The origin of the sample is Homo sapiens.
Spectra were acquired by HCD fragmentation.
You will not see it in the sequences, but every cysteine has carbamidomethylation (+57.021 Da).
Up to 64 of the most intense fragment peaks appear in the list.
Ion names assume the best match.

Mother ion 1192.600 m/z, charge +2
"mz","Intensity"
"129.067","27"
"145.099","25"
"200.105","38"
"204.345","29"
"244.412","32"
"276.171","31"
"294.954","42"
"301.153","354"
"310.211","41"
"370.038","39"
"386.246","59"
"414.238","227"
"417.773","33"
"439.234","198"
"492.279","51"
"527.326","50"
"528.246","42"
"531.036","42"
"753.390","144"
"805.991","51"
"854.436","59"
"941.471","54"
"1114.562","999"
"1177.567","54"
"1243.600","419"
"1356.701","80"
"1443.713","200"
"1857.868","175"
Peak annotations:
276.171 y2
439.234 y3
753.390 y6
854.436 y7
1114.562 y9
1243.600 y10
1356.701 y11
1443.713 y12
1857.868 y16
301.153 b3
414.238 b4
527.326 b5
941.471 b9
145.099 a2
386.246 a4
200.105 int. AQ
Best match: TAQILGNNESIEPYTSNIYTR
Confidence in the match: confident, 99%
Modifications: none | Chemical formula: C103H162N28O37 | Theoretical neutral mass: 2383.1656 Da | Matched intensity: 87% | Bond coverage: 11 of 20 | Species: Homo sapiens | Measured neutral mass: 2383.185 Da | Stretches of unproven order: T1-Q3, G6-E9, P13-Y14, S16-I18, T20-R21